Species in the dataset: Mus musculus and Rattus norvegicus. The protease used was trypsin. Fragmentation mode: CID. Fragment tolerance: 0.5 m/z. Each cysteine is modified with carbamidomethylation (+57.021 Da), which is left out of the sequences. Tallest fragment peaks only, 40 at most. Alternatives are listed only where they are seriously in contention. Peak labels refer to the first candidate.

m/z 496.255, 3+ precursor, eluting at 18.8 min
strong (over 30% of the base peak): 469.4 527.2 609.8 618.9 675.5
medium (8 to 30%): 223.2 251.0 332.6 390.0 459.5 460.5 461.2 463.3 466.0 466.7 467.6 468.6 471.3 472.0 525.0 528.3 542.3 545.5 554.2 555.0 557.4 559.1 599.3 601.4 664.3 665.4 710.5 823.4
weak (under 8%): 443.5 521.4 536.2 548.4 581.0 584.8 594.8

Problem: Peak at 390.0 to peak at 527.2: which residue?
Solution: The difference is 137.2, which corresponds to histidine (H), residue mass 137.1.

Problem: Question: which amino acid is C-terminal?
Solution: R (arginine).

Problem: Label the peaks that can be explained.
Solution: 618.9 is y_11^2; 527.2 is y_4; 609.8 is y_11-H2O^2; 675.5 is y_12^2; 664.3 is y_5; 223.2 is a_2; 823.4 is b_8; 332.6 is y_5^2; 710.5 is b_7; 390.0 is y_3; 251.0 is b_2; 460.5 is y_8^2; 528.3 is y_4 isotope; 554.2 is y_10^2; 665.4 is y_5 isotope

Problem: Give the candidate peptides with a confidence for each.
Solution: HIETSAALHHNTR
Probability correct: 0.99
Other candidates: none